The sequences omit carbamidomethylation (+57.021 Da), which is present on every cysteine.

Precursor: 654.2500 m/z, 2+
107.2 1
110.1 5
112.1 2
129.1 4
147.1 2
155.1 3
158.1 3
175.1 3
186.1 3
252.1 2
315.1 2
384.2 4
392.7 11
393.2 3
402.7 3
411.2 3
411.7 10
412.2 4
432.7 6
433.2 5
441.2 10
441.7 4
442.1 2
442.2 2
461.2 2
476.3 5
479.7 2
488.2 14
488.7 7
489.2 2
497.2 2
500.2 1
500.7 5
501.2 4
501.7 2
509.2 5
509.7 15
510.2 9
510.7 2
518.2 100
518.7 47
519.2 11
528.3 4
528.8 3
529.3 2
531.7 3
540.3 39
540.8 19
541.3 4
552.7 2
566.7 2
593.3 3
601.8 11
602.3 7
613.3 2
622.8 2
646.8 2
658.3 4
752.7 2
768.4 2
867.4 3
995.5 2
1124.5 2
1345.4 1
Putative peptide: no reliable match
Measured neutral mass: 1306.485 Da

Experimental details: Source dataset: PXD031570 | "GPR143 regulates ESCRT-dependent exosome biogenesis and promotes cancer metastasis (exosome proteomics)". The biological material was derived from Homo sapiens. Sample conditions: strain: MCF7; material: exosomes. For these measurements the instrument was Q Exactive. Expect fragment mass errors of up to 0.5 m/z.